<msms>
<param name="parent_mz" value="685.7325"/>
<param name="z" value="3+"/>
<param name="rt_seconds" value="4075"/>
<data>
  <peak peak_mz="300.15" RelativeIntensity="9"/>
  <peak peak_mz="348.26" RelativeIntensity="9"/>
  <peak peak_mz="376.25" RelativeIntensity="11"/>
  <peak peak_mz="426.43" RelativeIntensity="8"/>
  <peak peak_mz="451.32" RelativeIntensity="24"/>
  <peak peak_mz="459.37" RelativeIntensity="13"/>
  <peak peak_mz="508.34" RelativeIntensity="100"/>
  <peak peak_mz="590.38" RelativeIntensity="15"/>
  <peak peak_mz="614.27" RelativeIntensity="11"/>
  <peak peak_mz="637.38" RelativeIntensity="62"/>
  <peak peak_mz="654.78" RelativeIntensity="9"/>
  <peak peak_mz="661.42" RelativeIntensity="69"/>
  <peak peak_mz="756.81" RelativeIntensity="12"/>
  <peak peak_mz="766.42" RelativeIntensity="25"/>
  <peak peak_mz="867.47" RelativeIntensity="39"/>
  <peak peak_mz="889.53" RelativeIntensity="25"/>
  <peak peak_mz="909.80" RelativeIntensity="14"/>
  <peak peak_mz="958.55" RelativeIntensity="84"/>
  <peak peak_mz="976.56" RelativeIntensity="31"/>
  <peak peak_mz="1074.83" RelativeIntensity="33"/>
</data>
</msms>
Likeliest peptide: [+304.2071]-ATLALDSVLTEEGK[+304.2071]
How sure: secure
Formula: C78[13C]14H157N17[15N]4O30; Intensity explained: 83%; Cleavages seen: 10 of 13; Organism: Homo sapiens; Precursor neutral mass: 2054.176 Da; Order not shown by the fragments: T2-L3, L5-D6, V8-L9
Fragment matches: 508.34 (y2), 958.55 (b7-H2O), 661.42 (b4), 637.38 (y3), 867.47 (y5), 976.56 (b7), 766.42 (y4), 889.53 (b6), 451.32 (y1), 590.38 (b3), 376.25 (b1), 300.15 (ALD internal), 348.26 (a1)

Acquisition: Sample from Homo sapiens. Sample details: run type: fraction series; extract: whole proteome (no phospho-enrichment); tmt channels: vehicle (DMSO) or ALK inhibitor (AL1), monoculture or coculture with fibroblasts, 4 replicates each; fraction: 14. Protease used: trypsin. Acquired on Q Exactive.